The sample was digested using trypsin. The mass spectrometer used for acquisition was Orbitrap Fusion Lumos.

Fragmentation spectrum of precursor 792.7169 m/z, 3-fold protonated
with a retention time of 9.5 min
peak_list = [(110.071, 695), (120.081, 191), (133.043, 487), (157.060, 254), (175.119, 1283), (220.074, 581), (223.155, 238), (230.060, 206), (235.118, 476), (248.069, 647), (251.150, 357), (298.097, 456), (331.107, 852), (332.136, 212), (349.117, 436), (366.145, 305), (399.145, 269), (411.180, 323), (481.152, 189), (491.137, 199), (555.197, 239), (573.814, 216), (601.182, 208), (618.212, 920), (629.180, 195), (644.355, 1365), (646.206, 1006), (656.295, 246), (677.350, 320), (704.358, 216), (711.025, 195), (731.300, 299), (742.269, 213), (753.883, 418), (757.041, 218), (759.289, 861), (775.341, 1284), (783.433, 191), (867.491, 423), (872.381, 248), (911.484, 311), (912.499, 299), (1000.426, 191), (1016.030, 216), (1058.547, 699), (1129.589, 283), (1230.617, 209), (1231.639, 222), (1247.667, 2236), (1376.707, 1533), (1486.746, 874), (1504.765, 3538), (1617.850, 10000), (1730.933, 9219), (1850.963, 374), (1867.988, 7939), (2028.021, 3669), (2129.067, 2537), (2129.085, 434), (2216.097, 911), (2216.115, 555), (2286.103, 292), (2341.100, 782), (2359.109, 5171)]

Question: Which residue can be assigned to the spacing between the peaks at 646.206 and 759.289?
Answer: They sit 113.083 apart, and that matches leucine or isoleucine (L/I) (residue mass 113.084).

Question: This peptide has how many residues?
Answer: Number of residues: 19.

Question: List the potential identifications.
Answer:
1. C(cam)STC(cam)HLLQETAFQRPQLMR [99%]

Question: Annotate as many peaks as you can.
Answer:
m/z 175.119: y(1) +R
m/z 644.355: y(5)
m/z 573.814: y(9) 2+
m/z 1247.667: y(10) +T
m/z 1376.707: y(11) +E
m/z 1504.765: y(12) +Q
m/z 1617.850: y(13) +L
m/z 1730.933: y(14) +L
m/z 1867.988: y(15) +H
m/z 2028.021: y(16) +C(cam)
m/z 2129.067: y(17) +T
m/z 2216.115: y(18) +S
m/z 248.069: b(2) +C(cam)S
m/z 349.117: b(3) +T
m/z 646.206: b(5) +C(cam)H
m/z 759.289: b(6) +L
m/z 872.381: b(7) +L
m/z 1000.426: b(8) +Q
m/z 783.433: y(6)-NH3
m/z 911.484: y(7)-NH3
m/z 1058.547: y(8)-NH3
m/z 1129.589: y(9)-NH3
m/z 1486.746: y(12)-H2O
m/z 1850.963: y(15)-NH3
m/z 230.060: b(2)-H2O
m/z 331.107: b(3)-H2O
m/z 491.137: b(4)-H2O
m/z 133.043: a(1)
m/z 220.074: a(2)
m/z 618.212: a(5)
m/z 731.300: a(6)
m/z 223.155: internal HL-CO
m/z 251.150: internal HL
m/z 298.097: internal C(cam)H
m/z 399.145: internal TC(cam)H
m/z 411.180: internal C(cam)HL
m/z 110.071: Imm-H
m/z 120.081: Imm-F

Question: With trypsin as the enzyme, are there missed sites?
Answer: No site was missed.

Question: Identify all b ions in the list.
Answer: b2, b3, b5, b6, b7 and b8.

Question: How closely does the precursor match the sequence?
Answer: The mass error is -0.3 ppm, as the calculated m/z is 792.7172.

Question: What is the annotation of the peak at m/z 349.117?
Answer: m/z 349.117 is b(3): the first 3 residues (CST), charge 1+.